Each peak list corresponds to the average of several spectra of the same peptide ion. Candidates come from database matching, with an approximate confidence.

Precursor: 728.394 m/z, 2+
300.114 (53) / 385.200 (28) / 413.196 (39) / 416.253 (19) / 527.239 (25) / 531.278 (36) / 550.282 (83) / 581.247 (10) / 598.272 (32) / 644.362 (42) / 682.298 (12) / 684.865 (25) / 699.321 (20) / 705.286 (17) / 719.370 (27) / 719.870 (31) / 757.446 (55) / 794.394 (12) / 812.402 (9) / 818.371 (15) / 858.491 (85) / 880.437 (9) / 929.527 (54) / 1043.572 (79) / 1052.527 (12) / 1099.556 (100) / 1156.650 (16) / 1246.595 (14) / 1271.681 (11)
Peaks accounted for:
y4: 416.253
y5 +D: 531.278
y6 +I: 644.362
y7 +L: 757.446
y8 +T: 858.491
y9 +A: 929.527
y10 +N: 1043.572
y11 +I: 1156.650
y12 +D: 1271.681
y13^2 +P: 684.865
b3 +SPD: 300.114
b4 +I: 413.196
b5 +N: 527.239
b6 +A: 598.272
b7 +T: 699.321
b8 +L: 812.402
b6-NH3: 581.247
b7-NH3: 682.298
b8-H2O: 794.394
a4: 385.200
p-H2O^2: 719.370
p-NH3^2: 719.870
Candidate peptides: {"SPDINATLIDAAVR": "99%"}
Modifications: none; Formula: C62H106N18O22; Calculated mass: 1454.7729 Da; Intensity explained: 74%; Order not shown by the fragments: A11-R14

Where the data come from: Sample organism: Zea mays. MS2 fragmentation method: CID.